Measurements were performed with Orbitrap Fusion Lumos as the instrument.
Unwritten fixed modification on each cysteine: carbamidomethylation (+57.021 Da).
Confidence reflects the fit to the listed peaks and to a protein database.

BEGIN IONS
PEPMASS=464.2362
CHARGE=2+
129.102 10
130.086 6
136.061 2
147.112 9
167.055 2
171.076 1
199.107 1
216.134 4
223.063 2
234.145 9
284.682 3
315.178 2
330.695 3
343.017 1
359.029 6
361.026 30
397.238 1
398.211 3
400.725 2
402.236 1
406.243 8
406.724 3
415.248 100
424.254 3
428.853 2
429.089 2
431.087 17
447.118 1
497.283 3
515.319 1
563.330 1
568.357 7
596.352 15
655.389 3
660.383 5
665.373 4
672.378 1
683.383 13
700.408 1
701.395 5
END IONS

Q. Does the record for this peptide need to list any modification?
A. Yes, as follows: phosphorylation on S5.

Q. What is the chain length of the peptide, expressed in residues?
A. Length: 8 residues.

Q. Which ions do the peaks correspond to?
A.
y1 147.112
y2 234.145
b3 315.178
y1-18 129.102
y1-17 130.086
y2-18 216.134
y4-98 402.236
y5-98 515.319
b5-98 497.283
b6-98 596.352
b7-98 683.383
prec-98(2+) 415.248

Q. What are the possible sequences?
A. ASRLS[Phospho]VSK
Est. probability: 0.98
Other possibilities: -

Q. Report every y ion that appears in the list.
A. y1 and y2.

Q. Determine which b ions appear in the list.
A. b3.

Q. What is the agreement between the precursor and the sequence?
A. From the calculated m/z, 464.2366, an error of -0.9 ppm follows.